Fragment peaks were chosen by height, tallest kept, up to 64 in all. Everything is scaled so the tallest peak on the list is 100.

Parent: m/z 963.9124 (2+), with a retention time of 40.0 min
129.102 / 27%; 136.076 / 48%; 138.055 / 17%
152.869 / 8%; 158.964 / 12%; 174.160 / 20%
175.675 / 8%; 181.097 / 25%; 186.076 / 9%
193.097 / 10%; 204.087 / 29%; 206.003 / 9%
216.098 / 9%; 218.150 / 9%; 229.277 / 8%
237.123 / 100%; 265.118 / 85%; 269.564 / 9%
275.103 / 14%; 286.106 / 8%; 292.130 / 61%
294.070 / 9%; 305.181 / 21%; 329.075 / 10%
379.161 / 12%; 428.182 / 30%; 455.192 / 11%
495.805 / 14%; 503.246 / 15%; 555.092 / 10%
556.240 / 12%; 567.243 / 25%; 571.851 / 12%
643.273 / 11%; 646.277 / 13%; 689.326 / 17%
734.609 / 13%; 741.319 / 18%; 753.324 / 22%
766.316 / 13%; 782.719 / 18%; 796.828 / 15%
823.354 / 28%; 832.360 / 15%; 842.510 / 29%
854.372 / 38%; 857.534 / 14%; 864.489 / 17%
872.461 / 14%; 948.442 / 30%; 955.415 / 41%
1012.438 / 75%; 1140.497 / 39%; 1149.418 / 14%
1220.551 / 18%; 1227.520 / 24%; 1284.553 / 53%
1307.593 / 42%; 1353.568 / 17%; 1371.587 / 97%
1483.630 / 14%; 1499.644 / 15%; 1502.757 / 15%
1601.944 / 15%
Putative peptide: TYYQSGSQGTTWM[Oxidation]DSAK - 99%
Mods: oxidation on M13; Formula: C82H119N21O31S; Monoisotopic mass: 1925.8102 Da; Mass error: +0.0 ppm; Matched intensity: 68%; Bonds covered: 13 of 16; Order not fixed by the main ion series: T1-Y2, M13-D14, A16-K17
Assigned peaks: 237.123 [a2], 1371.587 [y13], 265.118 [b2], 1012.438 [y9], 292.130 [internal YQ], 1284.553 [y12], 136.076 [immonium Y], 1307.593 [y13-CH4SO], 955.415 [y8], 1140.497 [y10], 854.372 [y7], 428.182 [b3], 948.442 [y9-CH4SO], 129.102 [y1-H2O], 567.243 [y5], 1227.520 [y11], 753.324 [y6], 305.181 [y3], 741.319 [y14-H2O 2+], 1220.551 [y12-CH4SO], 1353.568 [y13-H2O], 689.326 [y6-CH4SO], 503.246 [y5-CH4SO], 1499.644 [y14], 556.240 [b4], 379.161 [internal YQS], 643.273 [b5], 455.192 [internal YYQ], 218.150 [y2], 216.098 [internal QS]

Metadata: Proteins were digested with trypsin. Acquisition instrument: Q Exactive HF.